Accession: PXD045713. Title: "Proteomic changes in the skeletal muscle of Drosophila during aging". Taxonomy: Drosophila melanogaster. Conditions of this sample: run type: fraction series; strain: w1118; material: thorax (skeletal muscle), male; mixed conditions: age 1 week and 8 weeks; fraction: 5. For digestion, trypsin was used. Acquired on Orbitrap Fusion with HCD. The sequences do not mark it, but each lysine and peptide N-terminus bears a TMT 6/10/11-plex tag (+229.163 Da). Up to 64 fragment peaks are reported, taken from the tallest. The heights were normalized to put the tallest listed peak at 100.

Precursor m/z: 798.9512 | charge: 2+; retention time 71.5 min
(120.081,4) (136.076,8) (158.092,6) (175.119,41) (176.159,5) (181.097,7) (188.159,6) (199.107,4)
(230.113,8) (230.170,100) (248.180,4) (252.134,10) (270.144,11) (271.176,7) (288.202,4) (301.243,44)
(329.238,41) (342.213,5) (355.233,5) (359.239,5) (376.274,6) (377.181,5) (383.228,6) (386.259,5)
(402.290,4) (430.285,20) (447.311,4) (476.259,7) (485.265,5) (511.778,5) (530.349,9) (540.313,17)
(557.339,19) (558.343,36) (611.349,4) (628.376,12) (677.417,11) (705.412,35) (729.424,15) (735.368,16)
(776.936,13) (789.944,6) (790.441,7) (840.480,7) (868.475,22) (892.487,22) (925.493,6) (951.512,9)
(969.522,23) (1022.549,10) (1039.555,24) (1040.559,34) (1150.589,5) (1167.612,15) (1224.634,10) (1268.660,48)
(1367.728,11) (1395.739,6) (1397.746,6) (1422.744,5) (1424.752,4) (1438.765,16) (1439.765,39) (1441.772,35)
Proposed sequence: VTQFYTAPTAIR
Confidence: firm
PTMs: only the fixed ones
Formula: C71[13C]4H118N17[15N]O20
Monoisotopic mass: 1595.8874 Da
Precursor error: +0.3 ppm
Intensity explained: 77%
From protein: Acetyl-coenzyme A synthetase (AcCoAS, Q9VP61)
Residues the ladder does not order: P8-T9
Marked peaks:
- 120.08: imm. F
- 136.08: imm. Y
- 158.09: y1-NH3
- 175.12: y1
- 181.10: internal-PT-H2O
- 199.11: internal-PT
- 230.11: internal-TQ
- 230.17: tag ion
- 252.13: internal-TAP-H2O
- 270.14: internal-TAP
- 271.18: y2-NH3
- 288.20: y2
- 301.24: a1
- 329.24: b1
- 342.21: y3-NH3
- 359.24: y3
- 377.18: internal-TQF
- 383.23: internal-PTAI
- 402.29: a2
- 430.29: b2
- 530.35: a3
- 540.31: y5-NH3
- 557.34: y5
- 558.34: b3
- 611.35: y6-NH3
- 628.38: y6
- 677.42: a4
- 705.41: b4
- 729.42: y7
- 789.94: p-H2O²⁺
- 790.44: p-NH3²⁺
- 840.48: a5
- 868.48: b5
- 892.49: y8
- 951.51: b6-H2O
- 969.52: b6
- 1022.55: b7-H2O
- 1039.56: y9
- 1040.56: b7
- 1150.59: y10-NH3
- 1167.61: y10
- 1268.66: y11